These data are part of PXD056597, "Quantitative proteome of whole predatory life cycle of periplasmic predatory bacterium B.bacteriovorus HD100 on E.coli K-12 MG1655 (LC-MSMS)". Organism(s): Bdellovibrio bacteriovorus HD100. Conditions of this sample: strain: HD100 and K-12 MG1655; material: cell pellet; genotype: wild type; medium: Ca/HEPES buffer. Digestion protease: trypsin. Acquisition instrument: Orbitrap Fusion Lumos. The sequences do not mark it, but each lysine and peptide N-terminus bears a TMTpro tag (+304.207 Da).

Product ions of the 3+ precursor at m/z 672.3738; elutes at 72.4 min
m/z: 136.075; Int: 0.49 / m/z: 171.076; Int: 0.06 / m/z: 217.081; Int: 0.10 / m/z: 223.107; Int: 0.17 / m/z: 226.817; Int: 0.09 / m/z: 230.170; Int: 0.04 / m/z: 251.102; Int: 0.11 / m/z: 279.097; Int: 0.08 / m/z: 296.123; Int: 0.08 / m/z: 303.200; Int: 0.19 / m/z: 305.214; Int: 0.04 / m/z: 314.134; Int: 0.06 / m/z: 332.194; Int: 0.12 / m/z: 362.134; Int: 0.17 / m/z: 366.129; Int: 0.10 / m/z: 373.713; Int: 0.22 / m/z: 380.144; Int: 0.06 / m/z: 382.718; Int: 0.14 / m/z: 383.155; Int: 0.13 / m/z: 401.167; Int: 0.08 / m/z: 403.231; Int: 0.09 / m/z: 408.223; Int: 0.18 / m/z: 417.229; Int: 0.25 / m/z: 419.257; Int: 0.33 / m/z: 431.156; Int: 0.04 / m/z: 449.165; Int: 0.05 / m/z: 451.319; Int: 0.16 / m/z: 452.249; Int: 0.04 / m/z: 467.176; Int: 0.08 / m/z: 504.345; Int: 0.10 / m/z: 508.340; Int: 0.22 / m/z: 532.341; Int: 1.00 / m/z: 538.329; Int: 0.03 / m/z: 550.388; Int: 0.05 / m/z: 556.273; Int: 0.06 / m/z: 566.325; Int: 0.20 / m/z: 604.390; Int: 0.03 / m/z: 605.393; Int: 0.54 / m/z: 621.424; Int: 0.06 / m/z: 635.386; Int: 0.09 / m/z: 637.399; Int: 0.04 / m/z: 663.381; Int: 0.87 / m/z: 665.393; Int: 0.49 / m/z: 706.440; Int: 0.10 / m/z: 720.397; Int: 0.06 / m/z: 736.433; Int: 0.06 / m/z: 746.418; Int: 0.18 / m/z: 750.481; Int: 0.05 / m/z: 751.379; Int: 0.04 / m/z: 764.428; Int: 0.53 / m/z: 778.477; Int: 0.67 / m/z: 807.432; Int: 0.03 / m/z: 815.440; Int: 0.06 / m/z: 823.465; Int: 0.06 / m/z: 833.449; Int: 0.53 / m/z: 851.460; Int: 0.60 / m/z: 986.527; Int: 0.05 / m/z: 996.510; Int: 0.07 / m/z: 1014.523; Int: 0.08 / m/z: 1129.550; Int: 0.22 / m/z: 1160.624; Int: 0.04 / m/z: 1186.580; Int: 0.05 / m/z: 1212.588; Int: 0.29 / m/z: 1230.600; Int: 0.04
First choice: NFVIPSESMTPGK [almost certain]
Mods: only the fixed ones | Molecular formula: C78[13C]14H149N17[15N]4O26S | Monoisotopic mass: 2014.1054 Da | Mass error: -2.9 ppm | Explained intensity: 29% | Cleavages seen: 8 of 12 | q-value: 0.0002 | Residues whose order the peaks leave open: P5-M9
Matched peaks: 296.123 PSE-18 internal | 303.200 y3^2 | 305.214 whole tag | 314.134 PSE internal | 401.167 PSES internal | 419.257 b1 | 451.319 y1 | 508.340 y2 | 538.329 a2 | 566.325 b2 | 605.393 y3 | 637.399 a3 | 665.393 b3 | 706.440 y4 | 750.481 a4 | 778.477 b4 | 1160.624 b8-18